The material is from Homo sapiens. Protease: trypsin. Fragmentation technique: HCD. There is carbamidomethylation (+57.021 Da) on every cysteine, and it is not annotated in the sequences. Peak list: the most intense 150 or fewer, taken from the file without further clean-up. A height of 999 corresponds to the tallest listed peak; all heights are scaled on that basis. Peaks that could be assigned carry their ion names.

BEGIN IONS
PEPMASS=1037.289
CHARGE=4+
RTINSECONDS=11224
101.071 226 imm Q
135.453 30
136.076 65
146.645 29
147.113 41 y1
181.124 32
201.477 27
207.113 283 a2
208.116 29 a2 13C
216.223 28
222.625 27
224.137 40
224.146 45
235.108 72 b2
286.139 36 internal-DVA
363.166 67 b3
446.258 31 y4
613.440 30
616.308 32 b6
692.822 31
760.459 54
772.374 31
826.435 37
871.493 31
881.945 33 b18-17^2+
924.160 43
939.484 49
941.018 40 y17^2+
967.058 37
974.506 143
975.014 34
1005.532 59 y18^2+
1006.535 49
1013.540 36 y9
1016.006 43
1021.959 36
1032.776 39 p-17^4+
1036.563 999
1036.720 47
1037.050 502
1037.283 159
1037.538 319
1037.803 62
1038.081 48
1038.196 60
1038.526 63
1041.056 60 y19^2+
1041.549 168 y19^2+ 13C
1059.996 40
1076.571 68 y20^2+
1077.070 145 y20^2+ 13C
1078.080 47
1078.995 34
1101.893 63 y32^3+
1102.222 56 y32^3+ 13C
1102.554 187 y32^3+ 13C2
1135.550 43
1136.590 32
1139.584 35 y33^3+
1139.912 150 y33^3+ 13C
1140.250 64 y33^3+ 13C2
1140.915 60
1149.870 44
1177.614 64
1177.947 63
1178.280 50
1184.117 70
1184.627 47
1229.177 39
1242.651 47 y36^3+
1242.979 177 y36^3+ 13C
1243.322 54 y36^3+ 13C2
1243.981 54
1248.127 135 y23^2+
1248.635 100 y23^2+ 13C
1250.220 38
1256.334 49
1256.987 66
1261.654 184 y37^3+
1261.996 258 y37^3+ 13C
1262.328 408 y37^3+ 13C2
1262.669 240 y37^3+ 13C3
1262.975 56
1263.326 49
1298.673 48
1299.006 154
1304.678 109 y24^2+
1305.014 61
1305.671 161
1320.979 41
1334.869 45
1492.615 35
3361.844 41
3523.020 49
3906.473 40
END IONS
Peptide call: SFQGPVLIGSSHGGVNIEDVAAESPEAIIKEPIDIEEGIK via the M+1 peak - likely; or SFQGPVLIGSSHGGVN[Deamidated]IEDVAAESPEAIIKEPIDIEEGIK - long shot
Source protein: Succinate--CoA ligase [ADP-forming] subunit beta, mitochondrial (SUCLA2, Q9P2R7)
Organism: Homo sapiens
Neutral mass: 4145.127 Da (M+1 peak)